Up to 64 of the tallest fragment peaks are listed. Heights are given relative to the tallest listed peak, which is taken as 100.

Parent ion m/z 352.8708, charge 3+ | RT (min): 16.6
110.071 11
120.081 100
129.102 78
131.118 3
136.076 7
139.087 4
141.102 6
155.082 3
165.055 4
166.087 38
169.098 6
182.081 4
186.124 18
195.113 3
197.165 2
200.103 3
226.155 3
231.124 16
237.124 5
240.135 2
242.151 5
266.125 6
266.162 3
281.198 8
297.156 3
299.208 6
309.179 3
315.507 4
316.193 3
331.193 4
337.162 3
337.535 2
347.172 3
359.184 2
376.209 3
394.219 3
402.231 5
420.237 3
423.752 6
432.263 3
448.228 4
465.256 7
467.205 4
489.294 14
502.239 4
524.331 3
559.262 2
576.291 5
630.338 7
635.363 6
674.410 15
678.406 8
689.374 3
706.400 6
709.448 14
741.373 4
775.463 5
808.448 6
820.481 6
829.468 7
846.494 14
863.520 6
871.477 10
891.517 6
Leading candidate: GKLQKHQAF - 0.99
Modifications: none | Calculated mass: 1055.5876 Da | Error: +2.8 ppm | Intensity explained: 53% | Bond coverage: 6 of 8 | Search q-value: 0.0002 | Protein: Spectrin alpha chain, non-erythrocytic 1 (SPTAN1, Q13813)
Assigned peaks: y1+ = 166.087, y2+ = 237.124, y4+ = 502.239, y5+ = 630.338, y7+ = 871.477, b2+ = 186.124, b3+ = 299.208, b7+ = 820.481, b8+ = 891.517, y3-H2O+ = 347.172, y6-NH3+ = 741.373, b2-NH3+ = 169.098, b3-H2O+ = 281.198, b3-H2O++ = 141.102, b6-H2O+ = 674.410, b7-NH3++ = 402.231, a8+ = 863.520, int. QA = 200.103, int. LQ = 242.151, int. HQ = 266.125, int. KH = 266.162, int. HQA = 337.162, int. QKH = 394.219, int. KHQA = 465.256, H immonium = 110.071, F immonium = 120.081

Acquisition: The sample was taken from Homo sapiens. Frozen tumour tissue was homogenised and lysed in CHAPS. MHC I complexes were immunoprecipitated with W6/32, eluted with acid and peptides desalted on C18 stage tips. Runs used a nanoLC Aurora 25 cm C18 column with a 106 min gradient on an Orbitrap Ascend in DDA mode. The sample: material: primary tumor tissue (colon); clinical group: colorectal adenocarcinoma; extract: HLA class I peptides (W6/32 immunoprecipitation). The experiment did not involve protease digestion of the sample. Spectra from Orbitrap Ascend.